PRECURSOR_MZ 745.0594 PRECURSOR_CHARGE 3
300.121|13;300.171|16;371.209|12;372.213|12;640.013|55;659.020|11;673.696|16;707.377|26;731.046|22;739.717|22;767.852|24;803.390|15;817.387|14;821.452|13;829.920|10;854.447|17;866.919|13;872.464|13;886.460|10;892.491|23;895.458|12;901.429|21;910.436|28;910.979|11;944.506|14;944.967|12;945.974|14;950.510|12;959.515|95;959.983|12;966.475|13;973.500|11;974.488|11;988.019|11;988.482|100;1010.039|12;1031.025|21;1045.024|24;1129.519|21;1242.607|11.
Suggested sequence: IN(deam)LLSHDYGDIVAQELLYR (confidence 0.55)
Interpreted peaks: y7+ (892.491) | b10+ (1129.519) | y6+ (821.452) | b11+ (1242.607)

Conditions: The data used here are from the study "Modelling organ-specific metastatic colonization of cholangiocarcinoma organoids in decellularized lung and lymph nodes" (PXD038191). Material from Homo sapiens was analysed. Sample conditions: material: decellularized lung tissue. Protease for the digest: trypsin. Data were collected with HCD fragmentation on Orbitrap Fusion Lumos.